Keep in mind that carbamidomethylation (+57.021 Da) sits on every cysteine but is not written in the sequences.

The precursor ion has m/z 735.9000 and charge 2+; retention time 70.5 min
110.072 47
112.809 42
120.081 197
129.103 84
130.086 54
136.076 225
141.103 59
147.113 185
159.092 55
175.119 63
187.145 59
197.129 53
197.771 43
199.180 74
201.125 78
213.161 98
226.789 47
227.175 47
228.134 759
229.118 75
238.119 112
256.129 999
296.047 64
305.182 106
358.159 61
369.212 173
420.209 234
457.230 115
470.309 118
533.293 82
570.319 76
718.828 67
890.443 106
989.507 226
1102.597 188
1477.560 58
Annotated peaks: 129.103: y1-H2O+ | 130.086: y1-NH3+ | 147.113: y1+ | 199.180: int(LI-CO) | 201.125: int(VE-CO) | 213.161: int(VL) | 227.175: int(LI) | 228.134: a2+ | 229.118: int(VE) | 238.119: b2-H2O+ | 256.129: b2+ | 305.182: y3+ | 358.159: int(EDI) | 369.212: b3+ | 420.209: y4+ | 457.230: int(IVED) | 533.293: y5+ | 890.443: y8+ | 989.507: y9+ | 1102.597: y10+
Peptide candidates: {"(+42.01)-NVLIVEDIIDTGK": "90%"}
Elemental formula: C65H111N15O23; Calculated monoisotopic mass: 1469.7977 Da; Share of listed intensity explained: 75%; Backbone bonds with an ion: 8 of 12; Taxon: Homo sapiens; Precursor neutral mass: 1469.785 Da; Order taken from the database: N1-V2, E6-I8, T11-G12

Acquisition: Species sampled: Homo sapiens. Sample conditions: material: ejaculated spermatozoa. Cleaved with trypsin. The fragmentation method was HCD.